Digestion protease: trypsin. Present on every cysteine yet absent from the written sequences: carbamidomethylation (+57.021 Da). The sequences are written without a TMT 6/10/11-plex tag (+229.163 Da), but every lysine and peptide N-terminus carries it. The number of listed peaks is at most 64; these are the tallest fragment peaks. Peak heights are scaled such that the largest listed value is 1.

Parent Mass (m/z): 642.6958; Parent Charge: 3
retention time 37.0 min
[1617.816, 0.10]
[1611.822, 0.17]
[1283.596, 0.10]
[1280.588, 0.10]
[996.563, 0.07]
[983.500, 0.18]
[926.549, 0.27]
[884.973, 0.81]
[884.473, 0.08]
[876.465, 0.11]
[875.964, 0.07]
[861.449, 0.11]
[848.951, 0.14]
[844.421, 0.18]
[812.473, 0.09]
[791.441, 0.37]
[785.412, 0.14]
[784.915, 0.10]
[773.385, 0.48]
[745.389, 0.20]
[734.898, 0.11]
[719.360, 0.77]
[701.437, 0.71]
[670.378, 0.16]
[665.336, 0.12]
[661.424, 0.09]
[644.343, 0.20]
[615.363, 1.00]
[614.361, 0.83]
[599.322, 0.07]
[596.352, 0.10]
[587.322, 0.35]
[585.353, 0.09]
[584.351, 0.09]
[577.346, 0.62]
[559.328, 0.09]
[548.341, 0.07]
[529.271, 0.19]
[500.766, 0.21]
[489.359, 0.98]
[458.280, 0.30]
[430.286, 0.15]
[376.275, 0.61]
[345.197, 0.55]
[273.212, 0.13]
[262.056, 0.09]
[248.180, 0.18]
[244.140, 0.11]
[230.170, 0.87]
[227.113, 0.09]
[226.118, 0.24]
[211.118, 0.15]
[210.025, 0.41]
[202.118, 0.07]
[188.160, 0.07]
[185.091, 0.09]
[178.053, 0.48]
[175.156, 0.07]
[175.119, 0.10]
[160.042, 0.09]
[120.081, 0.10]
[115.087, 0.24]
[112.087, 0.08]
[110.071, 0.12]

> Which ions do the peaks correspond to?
[(489.359, "y2"), (230.170, "intact tag"), (719.360, "b11++"), (701.437, "y4"), (577.346, "y8++"), (376.275, "y1"), (345.197, "b1"), (773.385, "b5"), (791.441, "y12++"), (587.322, "b3"), (458.280, "b2"), (926.549, "y6"), (226.118, "internal PQ"), (500.766, "b7++"), (644.343, "b4"), (745.389, "a5"), (983.500, "b7-NH3"), (844.421, "b6"), (670.378, "y10++"), (430.286, "a2"), (734.898, "y11++"), (559.328, "a3"), (812.473, "y5-NH3"), (112.087, "immonium R-NH3")]

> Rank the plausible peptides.
DIEGEARPQPDIK
How sure: 0.99
Not ruled out: none found

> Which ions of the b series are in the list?
b1, b2, b3, b4, b5, b6, b7 and b11.

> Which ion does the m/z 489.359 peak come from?
m/z 489.359 is y2: the last 2 residues (IK), charge 1+.